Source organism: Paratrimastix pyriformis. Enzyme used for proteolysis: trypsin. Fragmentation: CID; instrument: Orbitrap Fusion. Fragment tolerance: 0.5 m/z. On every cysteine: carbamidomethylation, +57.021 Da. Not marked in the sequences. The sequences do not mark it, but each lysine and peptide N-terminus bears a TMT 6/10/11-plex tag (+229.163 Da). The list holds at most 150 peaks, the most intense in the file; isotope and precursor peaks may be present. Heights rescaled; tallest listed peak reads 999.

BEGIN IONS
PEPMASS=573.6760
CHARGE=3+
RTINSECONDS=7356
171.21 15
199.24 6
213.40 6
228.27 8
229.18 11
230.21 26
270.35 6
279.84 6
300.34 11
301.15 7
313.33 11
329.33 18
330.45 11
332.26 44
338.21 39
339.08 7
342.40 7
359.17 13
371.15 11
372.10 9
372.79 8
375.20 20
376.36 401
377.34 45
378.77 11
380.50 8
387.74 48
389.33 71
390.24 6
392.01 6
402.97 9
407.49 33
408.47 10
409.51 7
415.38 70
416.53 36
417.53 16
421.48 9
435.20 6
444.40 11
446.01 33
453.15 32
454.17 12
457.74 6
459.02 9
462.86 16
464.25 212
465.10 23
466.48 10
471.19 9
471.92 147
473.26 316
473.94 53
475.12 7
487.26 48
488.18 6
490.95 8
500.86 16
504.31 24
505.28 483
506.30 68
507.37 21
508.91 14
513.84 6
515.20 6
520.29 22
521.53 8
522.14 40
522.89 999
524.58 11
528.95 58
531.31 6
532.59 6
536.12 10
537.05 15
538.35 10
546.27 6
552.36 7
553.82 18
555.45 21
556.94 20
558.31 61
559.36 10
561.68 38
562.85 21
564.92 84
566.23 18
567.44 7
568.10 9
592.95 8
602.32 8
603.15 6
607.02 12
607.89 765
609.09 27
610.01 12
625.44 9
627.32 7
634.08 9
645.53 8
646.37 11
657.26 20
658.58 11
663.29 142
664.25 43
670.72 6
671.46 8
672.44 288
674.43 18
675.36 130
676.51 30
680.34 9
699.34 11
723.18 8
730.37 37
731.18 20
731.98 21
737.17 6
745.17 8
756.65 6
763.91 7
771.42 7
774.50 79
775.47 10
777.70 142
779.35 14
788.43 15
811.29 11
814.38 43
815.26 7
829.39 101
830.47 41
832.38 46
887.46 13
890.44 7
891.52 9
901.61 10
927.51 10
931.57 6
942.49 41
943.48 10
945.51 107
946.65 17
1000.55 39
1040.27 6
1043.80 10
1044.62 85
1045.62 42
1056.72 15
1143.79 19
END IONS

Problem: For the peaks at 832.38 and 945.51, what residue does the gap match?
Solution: Spacing 113.13 -> leucine or isoleucine (L/I), residue mass 113.08.

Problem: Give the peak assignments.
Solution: 376.36: y1, 505.28: y2, 675.36: y4, 338.21: y4^2, 774.50: y5, 387.74: y5^2, 832.38: b6, 945.51: b7, 473.26: b7^2, 1044.62: b8, 522.89: b8^2, 607.89: b10^2, 487.26: y2-H2O, 558.31: y3-H2O, 814.38: b6-H2O, 464.25: b7-H2O^2, 663.29: b11-H2O^2, 672.44: b11^2 or y10-H2O^2, 377.34: y1 isotope, 488.18: y2-H2O isotope, 506.30: y2 isotope, 559.36: y3-H2O isotope, 676.51: y4 isotope, 775.47: y5 isotope, 815.26: b6-H2O isotope, 946.65: b7 isotope, 1045.62: b8 isotope

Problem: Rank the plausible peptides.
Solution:
* AGLMETIVVAEK | 99%

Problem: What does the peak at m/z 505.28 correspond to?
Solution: For m/z 505.28, the assignment is y2: the last 2 residues (EK), charge 1+.